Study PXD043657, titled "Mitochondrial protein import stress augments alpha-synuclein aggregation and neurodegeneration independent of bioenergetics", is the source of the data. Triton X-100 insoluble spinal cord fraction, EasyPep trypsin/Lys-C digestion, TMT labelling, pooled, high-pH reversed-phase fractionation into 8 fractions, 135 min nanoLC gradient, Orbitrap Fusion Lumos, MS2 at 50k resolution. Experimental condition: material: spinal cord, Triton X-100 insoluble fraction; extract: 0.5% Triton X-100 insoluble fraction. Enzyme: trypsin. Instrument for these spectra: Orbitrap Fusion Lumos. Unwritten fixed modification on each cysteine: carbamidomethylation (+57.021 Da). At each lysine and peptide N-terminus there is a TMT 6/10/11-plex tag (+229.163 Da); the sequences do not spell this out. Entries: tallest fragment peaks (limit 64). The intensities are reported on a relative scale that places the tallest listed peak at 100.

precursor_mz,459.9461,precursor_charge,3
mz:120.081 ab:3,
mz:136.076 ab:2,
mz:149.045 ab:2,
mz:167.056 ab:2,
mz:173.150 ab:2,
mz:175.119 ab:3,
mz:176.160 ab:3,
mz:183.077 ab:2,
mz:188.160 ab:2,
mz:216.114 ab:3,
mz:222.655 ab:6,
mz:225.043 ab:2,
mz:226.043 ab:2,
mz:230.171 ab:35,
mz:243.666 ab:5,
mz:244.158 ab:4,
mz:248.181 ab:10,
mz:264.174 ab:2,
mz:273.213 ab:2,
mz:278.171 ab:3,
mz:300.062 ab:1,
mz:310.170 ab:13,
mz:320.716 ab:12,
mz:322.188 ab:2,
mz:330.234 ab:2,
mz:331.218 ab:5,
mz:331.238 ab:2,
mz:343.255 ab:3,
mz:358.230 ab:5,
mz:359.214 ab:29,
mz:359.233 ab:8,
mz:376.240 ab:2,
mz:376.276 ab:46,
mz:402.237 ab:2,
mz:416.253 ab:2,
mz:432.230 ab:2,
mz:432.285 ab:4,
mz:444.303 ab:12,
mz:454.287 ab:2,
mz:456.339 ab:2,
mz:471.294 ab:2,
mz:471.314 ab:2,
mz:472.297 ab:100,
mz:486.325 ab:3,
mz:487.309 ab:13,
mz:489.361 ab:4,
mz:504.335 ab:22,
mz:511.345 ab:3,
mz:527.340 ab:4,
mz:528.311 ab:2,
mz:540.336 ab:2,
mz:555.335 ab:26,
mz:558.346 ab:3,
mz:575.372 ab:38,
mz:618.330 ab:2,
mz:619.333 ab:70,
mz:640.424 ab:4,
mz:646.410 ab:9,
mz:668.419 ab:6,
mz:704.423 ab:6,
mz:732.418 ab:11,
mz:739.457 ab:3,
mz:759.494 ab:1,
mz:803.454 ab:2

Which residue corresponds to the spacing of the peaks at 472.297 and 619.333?
The gap is 147.036, which matches methionine (M) with oxidation, residue mass 147.035.

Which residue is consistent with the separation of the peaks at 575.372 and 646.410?
Gap of 71.038 observed, consistent with residue mass 71.037 for alanine (A).

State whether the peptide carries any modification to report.
Yes. What should be reported: oxidation on M3.

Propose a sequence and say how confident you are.
EIM[Oxidation]IAAQK
Match confidence: 99%

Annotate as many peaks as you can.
{"b2": 472.297, "b3": 619.333, "y1": 376.276, "y3": 575.372, "tag ion": 230.171, "b1": 359.214, "b3-CH4SO": 555.335, "y2": 504.335, "y2-NH3": 487.309, "a2": 444.303, "b4": 732.418, "y4": 646.410, "b4-CH4SO": 668.419, "a4": 704.423, "a1": 331.218, "y2-NH3 2+": 244.158, "y2-H2O": 486.325, "y3-NH3": 558.346, "b5-CH4SO": 739.457, "b5": 803.454, "b2-H2O": 454.287, "y5": 759.494}

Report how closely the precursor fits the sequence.
The theoretical m/z is 459.9440, which gives an error of +4.5 ppm.

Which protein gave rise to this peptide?
Cytochrome c oxidase subunit 5B, mitochondrial (Cox5b, P19536), residues 49 to 56 (not unique: other genes encoding it, 1).